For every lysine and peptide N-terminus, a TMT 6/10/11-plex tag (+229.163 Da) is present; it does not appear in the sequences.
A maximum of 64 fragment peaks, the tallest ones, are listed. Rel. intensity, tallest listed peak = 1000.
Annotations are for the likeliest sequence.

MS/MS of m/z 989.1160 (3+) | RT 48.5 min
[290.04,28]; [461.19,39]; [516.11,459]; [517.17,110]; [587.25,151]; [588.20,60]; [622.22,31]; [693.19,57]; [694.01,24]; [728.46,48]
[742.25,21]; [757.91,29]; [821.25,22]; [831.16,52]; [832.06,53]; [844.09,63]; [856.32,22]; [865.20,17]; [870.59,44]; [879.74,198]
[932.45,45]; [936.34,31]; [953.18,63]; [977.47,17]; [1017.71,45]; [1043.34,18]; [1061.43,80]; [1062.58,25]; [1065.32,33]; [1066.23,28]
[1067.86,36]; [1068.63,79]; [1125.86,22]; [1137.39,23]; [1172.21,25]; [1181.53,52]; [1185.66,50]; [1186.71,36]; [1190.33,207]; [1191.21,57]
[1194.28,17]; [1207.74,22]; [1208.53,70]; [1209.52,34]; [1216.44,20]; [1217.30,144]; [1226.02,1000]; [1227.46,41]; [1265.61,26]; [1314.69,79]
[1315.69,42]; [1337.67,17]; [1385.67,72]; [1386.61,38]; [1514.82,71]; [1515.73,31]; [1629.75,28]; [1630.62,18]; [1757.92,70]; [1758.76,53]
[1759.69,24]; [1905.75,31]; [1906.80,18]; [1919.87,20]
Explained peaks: 290.04 -> y(2), 461.19 -> b(3), 516.11 -> y(4), 517.17 -> y(4) 13C, 587.25 -> y(5), 588.20 -> y(5) 13C, 728.46 -> b(6), 757.91 -> b(13) 2+, 844.09 -> b(15) 2+, 870.59 -> b(16)-H2O 2+, 879.74 -> b(16) 2+, 932.45 -> y(8), 953.18 -> b(17) 2+, 1017.71 -> b(18) 2+, 1061.43 -> y(9), 1062.58 -> y(9) 13C, 1185.66 -> b(10), 1186.71 -> b(10) 13C, 1190.33 -> b(21) 2+, 1208.53 -> y(10), 1209.52 -> y(10) 13C, 1226.02 -> b(22) 2+, 1314.69 -> b(11), 1315.69 -> b(11) 13C, 1385.67 -> b(12), 1386.61 -> b(12) 13C, 1514.82 -> b(13), 1515.73 -> b(13) 13C, 1629.75 -> b(14), 1630.62 -> b(14) 13C, 1757.92 -> b(16), 1758.76 -> b(16) 13C
Hits:
  GSSPGIQDTLEAEDGAFETDEAPEDR (high, 99%)
Modified residues: only the fixed ones; Chemical formula: C120[13C]4H190N31[15N]O52; Theoretical neutral mass: 2964.3311 Da; Explained intensity: 76%; Source protein: WD repeat-containing protein 3 (WDR3, Q9UNX4); Protein positions: 239-264; Species: Homo sapiens; Observed mass: 2964.326 Da

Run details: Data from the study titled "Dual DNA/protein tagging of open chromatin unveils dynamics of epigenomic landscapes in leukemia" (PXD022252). This one is from Homo sapiens. Recorded for this sample: material: nuclear lysate; extract: streptavidin enrichment of biotin-tagged chromatin proteins. The digestion used trypsin. Setup: LTQ Orbitrap, CID. Expect fragment mass errors of up to 0.5 m/z.